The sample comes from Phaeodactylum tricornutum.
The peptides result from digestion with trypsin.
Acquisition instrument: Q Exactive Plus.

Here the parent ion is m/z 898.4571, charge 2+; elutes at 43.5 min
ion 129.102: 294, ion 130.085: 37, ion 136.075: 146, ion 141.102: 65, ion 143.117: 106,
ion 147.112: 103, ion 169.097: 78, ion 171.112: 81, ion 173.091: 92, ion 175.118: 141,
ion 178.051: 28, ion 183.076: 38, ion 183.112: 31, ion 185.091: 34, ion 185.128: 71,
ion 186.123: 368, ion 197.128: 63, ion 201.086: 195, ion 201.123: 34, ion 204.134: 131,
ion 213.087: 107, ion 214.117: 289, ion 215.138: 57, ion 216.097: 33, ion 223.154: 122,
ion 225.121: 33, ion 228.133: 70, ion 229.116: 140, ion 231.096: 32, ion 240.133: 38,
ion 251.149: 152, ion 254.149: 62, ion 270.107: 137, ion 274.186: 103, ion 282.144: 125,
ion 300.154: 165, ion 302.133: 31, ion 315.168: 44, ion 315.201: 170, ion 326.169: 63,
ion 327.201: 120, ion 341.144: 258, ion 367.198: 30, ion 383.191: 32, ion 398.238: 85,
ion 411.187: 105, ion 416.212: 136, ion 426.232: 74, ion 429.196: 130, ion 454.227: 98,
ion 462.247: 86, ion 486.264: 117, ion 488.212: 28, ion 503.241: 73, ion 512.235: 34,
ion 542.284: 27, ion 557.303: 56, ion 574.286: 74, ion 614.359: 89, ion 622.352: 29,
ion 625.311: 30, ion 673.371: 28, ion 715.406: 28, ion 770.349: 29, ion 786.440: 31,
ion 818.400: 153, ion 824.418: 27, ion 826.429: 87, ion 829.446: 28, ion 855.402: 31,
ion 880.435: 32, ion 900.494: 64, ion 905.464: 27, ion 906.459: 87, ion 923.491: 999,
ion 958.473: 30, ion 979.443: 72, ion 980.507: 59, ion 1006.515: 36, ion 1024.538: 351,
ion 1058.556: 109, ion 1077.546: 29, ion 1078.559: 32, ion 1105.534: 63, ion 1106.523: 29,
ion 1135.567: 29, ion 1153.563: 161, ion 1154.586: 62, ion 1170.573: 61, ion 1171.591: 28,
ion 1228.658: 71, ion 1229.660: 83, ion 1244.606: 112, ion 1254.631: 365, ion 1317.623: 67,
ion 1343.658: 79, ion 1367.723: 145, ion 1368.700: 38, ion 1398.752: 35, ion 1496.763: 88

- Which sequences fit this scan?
  EAVELTETPPATAPDRV, very high

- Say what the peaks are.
  a2+ at 173.091; b2-H2O+ at 183.076; b2+ at 201.086; y2+ at 274.186; b3-H2O+ at 282.144; b3+ at 300.154; internal TPPA at 367.198; b4-H2O+ at 411.187; b4+ at 429.196; y9++ at 462.247; y4+ at 486.264; b5+ at 542.284; y5+ at 557.303; b6-H2O+ at 625.311; y8+ at 826.429; b8-H2O+ at 855.402; y9-NH3+ at 906.459; y9+ at 923.491; y10-H2O+ at 1006.515; y10+ at 1024.538; y11-H2O+ at 1135.567; y11+ at 1153.563; y12+ at 1254.631; y13+ at 1367.723; y14+ at 1496.763

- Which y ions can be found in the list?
  y2, y4, y5, y8, y9, y10, y11, y12, y13 and y14.